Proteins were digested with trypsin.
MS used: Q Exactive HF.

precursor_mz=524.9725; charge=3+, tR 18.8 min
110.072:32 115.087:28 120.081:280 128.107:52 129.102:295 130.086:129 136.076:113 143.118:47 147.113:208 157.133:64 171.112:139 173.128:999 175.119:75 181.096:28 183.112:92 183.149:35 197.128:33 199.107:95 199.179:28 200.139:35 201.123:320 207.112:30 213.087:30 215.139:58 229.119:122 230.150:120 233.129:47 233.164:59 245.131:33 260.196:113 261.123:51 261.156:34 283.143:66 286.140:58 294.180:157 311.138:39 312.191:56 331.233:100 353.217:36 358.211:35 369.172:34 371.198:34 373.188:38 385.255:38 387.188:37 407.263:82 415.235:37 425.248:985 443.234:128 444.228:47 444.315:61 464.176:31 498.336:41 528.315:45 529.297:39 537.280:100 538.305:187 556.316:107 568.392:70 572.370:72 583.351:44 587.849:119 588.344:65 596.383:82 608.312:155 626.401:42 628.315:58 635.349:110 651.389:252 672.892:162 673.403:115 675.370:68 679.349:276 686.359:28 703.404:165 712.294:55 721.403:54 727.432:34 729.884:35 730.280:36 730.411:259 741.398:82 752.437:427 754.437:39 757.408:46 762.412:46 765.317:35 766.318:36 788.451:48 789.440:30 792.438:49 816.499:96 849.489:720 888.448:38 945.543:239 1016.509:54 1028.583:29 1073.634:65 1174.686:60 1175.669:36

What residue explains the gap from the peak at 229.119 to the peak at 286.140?
The difference is 57.021, which corresponds to glycine (G), residue mass 57.021.

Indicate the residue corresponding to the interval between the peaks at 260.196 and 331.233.
The difference is 71.037, which corresponds to alanine (A), residue mass 71.037.

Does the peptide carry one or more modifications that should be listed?
No modification to report.

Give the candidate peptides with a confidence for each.
IDGITKEIMQIALK
Estimated confidence: 0.99

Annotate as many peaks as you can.
201.123 -> a2, 129.102 -> y1-H2O, 730.411 -> y13++, 945.543 -> y8, 147.113 -> y1, 672.892 -> y12++, 130.086 -> y1-NH3, 229.119 -> b2, 587.849 -> y10++, 260.196 -> y2, 331.233 -> y3, 816.499 -> y7, 572.370 -> y5, 1073.634 -> y9, 444.315 -> y4, 1174.686 -> y10, 286.140 -> b3, 721.403 -> y13-H2O++, 444.228 -> int(MQIA), 757.408 -> b7, 528.315 -> y9-H2O++, 373.188 -> int(IMQ), 387.188 -> int(DGIT)